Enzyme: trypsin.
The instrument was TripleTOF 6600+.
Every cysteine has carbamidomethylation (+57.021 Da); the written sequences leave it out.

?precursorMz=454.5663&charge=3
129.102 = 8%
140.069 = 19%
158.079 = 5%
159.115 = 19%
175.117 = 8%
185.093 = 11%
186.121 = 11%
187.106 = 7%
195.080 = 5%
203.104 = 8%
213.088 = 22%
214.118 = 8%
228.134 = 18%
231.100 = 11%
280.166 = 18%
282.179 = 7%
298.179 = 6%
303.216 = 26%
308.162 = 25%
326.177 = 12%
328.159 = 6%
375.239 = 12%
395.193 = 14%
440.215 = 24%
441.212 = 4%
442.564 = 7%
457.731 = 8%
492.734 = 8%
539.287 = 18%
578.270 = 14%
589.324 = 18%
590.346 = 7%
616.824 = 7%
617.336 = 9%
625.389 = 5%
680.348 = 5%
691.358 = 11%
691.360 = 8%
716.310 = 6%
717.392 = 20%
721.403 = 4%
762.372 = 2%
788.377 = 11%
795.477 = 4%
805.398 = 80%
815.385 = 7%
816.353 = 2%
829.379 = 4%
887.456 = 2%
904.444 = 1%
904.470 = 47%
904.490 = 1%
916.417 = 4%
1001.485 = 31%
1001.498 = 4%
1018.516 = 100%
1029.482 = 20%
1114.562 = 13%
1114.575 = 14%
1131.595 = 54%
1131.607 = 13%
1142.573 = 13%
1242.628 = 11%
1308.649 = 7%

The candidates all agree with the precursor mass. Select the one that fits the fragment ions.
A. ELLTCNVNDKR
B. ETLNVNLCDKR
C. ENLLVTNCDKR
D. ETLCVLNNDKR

The answer is B. Tally of matched b and y ions: 3 for A, 10 for B, 4 for C and 6 for D.

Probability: 99%
Labelled peaks: 1018.516 -> y8, 805.398 -> y6, 1131.595 -> y9, 904.470 -> y7, 1001.485 -> y8-NH3, 303.216 -> y2, 440.215 -> b4-H2O, 213.088 -> b2-H2O, 228.134 -> internal LN, 539.287 -> b5-H2O, 578.270 -> y4, 1114.562 -> y9-NH3, 326.177 -> b3-H2O, 231.100 -> b2, 691.358 -> y5, 788.377 -> y6-NH3, 175.117 -> y1, 203.104 -> a2, 214.118 -> internal NV, 616.824 -> y10^2, 887.456 -> y7-NH3